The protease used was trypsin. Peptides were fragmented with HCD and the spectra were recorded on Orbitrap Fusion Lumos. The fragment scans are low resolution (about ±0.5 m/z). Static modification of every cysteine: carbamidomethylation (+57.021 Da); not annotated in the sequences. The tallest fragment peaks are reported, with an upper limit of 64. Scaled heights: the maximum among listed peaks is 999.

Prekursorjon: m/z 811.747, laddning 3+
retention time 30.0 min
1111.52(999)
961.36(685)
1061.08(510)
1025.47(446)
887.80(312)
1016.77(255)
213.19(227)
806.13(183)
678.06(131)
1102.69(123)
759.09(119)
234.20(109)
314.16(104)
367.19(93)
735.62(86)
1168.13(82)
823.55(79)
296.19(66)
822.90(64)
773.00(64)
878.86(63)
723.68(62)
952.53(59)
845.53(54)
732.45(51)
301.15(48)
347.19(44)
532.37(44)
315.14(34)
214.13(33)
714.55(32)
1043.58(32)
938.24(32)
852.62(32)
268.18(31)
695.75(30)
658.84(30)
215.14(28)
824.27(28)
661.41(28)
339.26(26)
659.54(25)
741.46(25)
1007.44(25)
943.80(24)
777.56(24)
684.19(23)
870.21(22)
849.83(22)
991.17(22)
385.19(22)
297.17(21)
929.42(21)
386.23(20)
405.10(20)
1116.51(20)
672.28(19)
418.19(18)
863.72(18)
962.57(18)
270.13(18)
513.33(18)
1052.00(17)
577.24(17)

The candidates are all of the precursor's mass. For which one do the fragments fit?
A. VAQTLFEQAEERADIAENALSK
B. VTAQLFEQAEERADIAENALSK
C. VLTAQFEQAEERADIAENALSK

Answer: C (VLTAQFEQAEERADIAENALSK). The number of matched b and y ions is 16 for A, 16 for B and 21 for C.

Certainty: confident, 99%
Ion assignments:
b2: 213.19
y2: 234.20
b3-H2O: 296.19
b3: 314.16
y3: 347.19
b4-H2O or y7++: 367.19
b4: 385.19
b5: 513.33
y5: 532.37
y12++: 658.84
y6: 661.41
y18-H2O+++ or y18-NH3+++: 678.06
y7: 732.45
y14++: 759.09
precursor-H2O+++: 806.13
y15++: 822.90
y8: 845.53
y16++: 887.80
y17++: 961.36
y18-NH3++: 1016.77
y18++: 1025.47
y20++: 1111.52